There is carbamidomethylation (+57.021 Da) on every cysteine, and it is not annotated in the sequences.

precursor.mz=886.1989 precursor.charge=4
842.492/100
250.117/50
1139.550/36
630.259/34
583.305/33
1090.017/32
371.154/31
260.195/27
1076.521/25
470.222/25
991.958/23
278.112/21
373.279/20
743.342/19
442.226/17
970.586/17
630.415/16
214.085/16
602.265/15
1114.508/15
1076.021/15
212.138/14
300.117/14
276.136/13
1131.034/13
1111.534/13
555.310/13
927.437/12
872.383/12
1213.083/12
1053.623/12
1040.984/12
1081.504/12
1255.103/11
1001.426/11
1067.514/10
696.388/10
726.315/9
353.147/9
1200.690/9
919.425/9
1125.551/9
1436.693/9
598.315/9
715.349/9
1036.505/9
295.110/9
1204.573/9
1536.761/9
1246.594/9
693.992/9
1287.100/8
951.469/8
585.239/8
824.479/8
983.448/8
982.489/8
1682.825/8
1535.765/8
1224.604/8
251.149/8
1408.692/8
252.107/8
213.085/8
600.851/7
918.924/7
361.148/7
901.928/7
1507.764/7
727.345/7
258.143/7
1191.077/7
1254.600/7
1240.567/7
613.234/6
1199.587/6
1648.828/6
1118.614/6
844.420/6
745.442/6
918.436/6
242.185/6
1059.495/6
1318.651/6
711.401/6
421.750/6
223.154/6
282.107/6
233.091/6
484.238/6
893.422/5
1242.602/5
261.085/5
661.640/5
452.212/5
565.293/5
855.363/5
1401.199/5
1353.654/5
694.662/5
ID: NYTNHIEELKNERPDEPVVFM[Oxidation]KPDSAVLLK (confident)
Theoretical neutral mass: 3540.7923 Da; Error: -7.3 ppm; Bonds covered: 19 of 29; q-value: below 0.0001; Protein's organism: Flavobacterium johnsoniae; Measured neutral mass: 3540.766 Da; Residues whose order the peaks leave open: N1-Y2, T3-H5, N11-D15, S25-V27, L29-K30
Marked peaks: y2 260.195, y3 373.279, y6 630.415, y7 745.442, y8 842.492, y8++ 421.750, y9 970.586, b2 278.112, b5 630.259, b6 743.342, b7 872.383, b8 1001.426, b9 1114.508, b10 1242.602, b15++ 927.437, b16++ 991.958, b16+++ 661.640, b17+++ 693.992, b18++ 1090.017, b19++ 1139.550, b20++ 1213.083, y2-H2O 242.185, y8-H2O 824.479, y10-CH4SO 1053.623, y11-CH4SO 1200.690, b2-NH3 261.085, b3-H2O 361.148, b5-NH3 613.234, b6-NH3 726.315, b7-NH3 855.363, b15-H2O++ 918.436, b15-NH3++ 918.924, b16-NH3++ 983.448, b18-NH3++ 1081.504, b19-NH3++ 1131.034, b20-NH3++ 1204.573, a2 250.117, a5 602.265, a6 715.349, int. PD 213.085, int. HI-CO 223.154, int. HI 251.149, int. NH 252.107, int. SAV 258.143, int. M[Oxidation]K 276.136, int. PDS-H2O 282.107, int. FM[Oxidation] 295.110, int. PDS 300.117, int. PDSA 371.154, int. PDSAV 470.222, int. PDSAVL 583.305, b15-NH3++ 13C 919.425

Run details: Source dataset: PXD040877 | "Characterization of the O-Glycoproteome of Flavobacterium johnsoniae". This one is from Flavobacterium johnsoniae UW101. Experimental condition: strain: UW101; material: soluble fraction; extract: SDS-PAGE gel bands, trypsin digest. The proteins had been digested by trypsin. The instrument in this experiment was Orbitrap Fusion Lumos.